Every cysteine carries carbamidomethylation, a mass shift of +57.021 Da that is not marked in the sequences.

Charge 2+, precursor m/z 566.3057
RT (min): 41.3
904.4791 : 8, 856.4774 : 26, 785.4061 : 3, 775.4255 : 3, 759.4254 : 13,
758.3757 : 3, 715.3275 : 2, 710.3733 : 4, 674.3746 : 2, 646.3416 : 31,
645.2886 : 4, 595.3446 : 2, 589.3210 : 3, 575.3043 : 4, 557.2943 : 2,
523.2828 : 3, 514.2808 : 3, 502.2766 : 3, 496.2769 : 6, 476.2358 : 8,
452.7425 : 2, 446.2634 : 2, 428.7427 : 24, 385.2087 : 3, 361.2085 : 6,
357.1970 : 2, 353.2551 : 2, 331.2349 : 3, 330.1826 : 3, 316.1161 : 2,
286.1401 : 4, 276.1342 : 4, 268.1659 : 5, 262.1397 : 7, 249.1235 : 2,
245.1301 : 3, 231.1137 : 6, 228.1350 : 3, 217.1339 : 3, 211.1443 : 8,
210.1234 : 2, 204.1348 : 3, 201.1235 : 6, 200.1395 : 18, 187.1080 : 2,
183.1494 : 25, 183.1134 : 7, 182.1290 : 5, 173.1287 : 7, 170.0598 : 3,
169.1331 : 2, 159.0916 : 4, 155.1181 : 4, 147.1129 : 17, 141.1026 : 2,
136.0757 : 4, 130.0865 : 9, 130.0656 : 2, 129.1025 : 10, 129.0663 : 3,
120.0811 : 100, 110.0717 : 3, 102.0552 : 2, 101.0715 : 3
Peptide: GAFPIGIDVDK - almost certain
Formula: C52H82N12O16
Error: -0.3 ppm
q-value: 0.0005
Protein: Alpha,alpha-trehalose-phosphate synthase [UDP-forming] 56 kDa subunit (TPS1, Q00764)
Position in protein: 251-261
Specificity: one end was not made by the enzyme
Stretches of unproven order: G1-A2
Annotation: 101.0715 a2, 120.0811 F immonium, 129.0663 b2, 129.1025 y1-H2O, 130.0865 y1-NH3, 147.1129 y1, 183.1494 PI-CO internal, 211.1443 PI internal, 217.1339 FP-CO internal, 245.1301 FP internal, 262.1397 y2, 268.1659 PIG internal, 276.1342 b3, 286.1401 GID internal, 361.2085 y3, 385.2087 GIDV internal, 428.7427 y8++, 476.2358 y4, 496.2769 PIGID internal, 502.2766 y9++, 589.3210 y5, 595.3446 PIGIDV internal, 646.3416 y6, 759.4254 y7, 856.4774 y8

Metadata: The sample derives from Saccharomyces cerevisiae. The study asks how glucose availability, via the Ras-cAMP-PKA pathway, regulates histone H3K4 trimethylation through phosphorylation of the demethylase Jhd2 by the PKA subunit Tpk2. Affinity purification-mass spectrometry of tagged Jhd2 and Tpk2 from yeast was used to find interacting proteins and to map Jhd2 phosphorylation sites (S321, S340). The sample: material: affinity-purified protein complexes from cell lysate; medium: YPD rich medium; time: grown to OD600 1.0; extract: anti-FLAG or IgG bead affinity purification, on-bead trypsin digest. Protease used: trypsin. Spectra from Q Exactive HF, fragmentation method HCD.